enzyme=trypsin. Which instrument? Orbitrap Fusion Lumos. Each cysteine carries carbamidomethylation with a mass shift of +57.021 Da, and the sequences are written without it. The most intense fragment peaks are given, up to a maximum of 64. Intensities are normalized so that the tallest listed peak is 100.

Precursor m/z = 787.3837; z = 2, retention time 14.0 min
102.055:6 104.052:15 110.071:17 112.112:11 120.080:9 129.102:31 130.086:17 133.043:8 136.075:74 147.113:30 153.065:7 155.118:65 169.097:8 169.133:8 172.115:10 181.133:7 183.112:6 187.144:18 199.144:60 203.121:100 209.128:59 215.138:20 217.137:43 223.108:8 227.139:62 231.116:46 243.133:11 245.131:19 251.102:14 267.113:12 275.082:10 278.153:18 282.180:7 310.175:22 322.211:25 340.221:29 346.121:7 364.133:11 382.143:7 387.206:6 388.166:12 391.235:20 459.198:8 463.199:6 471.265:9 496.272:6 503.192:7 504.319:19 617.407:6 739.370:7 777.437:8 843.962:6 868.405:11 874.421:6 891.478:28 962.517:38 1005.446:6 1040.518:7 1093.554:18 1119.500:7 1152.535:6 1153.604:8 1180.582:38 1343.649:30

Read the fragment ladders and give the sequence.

For the precursor at m/z 787.3837 in charge state 2+, the neutral mass is 1572.753 Da.

y series, C-terminal end first, starting from the mass of water plus a proton (19.018):
y1 147.113: +128.095 = K
y2 278.153: +131.040 = M
y3 391.235: +113.082 = L/I
y4 504.319: +113.084 = L/I
y5 617.407: +113.088 = L/I
y6 777.437: +160.030 = C(+57.02)
y7 891.478: +114.041 = N
y8 962.517: +71.039 = A
y9 1093.554: +131.037 = M
y10 1180.582: +87.028 = S
y11 1343.649: +163.067 = Y
Step from the last y ion to MH+: 230.11 = a gap, perhaps M + V

Putting the steps together: (230.11 Da)YSMANCLLLMK. This is not a full sequence. Read L as L or I.

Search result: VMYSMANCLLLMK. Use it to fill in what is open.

VM weighs 230.109, for the gap of 230.11.
Its calculated mass is 1572.754 Da, and the precursor gives 1572.753.

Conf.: 0.99
Fragment matches:
  104.052 Imm-M
  129.102 y1-H2O
  130.086 y1-NH3
  133.043 Imm-C(cam)
  136.075 Imm-Y
  147.113 y1
  203.121 a2
  217.137 int(LM-CO)
  223.108 int(YS-CO)
  231.116 b2
  245.131 int(LM)
  251.102 int(YS)
  275.082 int(NC)
  278.153 y2
  364.133 int(MYS-H2O)
  382.143 int(MYS)
  387.206 int(CLL)
  388.166 int(NCL)
  391.235 y3
  459.198 int(ANCL)
  463.199 b4-H2O
  504.319 y4
  617.407 y5
  777.437 y6
  891.478 y7
  962.517 y8
  1093.554 y9
  1180.582 y10
  1343.649 y11